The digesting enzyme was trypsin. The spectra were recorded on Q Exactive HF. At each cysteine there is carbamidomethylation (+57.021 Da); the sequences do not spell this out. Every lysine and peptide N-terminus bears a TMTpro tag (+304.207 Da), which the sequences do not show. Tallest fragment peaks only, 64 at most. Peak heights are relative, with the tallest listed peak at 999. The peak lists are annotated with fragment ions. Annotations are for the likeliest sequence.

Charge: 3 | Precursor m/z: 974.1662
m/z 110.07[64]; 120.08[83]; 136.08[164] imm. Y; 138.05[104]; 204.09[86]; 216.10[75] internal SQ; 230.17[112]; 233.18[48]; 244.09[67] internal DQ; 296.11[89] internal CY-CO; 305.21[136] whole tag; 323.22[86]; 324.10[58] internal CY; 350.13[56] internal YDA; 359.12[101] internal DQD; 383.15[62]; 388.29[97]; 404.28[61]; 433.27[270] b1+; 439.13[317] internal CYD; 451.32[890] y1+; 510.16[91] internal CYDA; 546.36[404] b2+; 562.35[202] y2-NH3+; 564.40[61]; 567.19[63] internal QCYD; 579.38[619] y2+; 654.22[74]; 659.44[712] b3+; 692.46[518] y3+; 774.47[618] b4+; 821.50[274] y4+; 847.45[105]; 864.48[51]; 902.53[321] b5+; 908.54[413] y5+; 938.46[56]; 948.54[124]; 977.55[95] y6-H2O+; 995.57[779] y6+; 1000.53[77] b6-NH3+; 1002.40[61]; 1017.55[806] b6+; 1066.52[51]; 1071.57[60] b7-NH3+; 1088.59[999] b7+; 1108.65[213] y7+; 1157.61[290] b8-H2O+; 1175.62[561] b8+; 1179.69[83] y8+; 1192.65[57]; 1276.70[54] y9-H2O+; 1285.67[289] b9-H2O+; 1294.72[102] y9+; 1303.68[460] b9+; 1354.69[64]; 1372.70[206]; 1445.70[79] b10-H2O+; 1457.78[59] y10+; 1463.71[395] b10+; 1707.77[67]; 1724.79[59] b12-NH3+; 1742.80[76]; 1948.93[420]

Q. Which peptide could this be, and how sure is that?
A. QLLDQDASQCYDALSSELQK 0.99

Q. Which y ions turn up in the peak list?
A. y1, y2, y3, y4, y5, y6, y7, y8, y9 and y10.

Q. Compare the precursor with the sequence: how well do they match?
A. Taking 974.1666 as the calculated m/z, the error equals -0.5 ppm.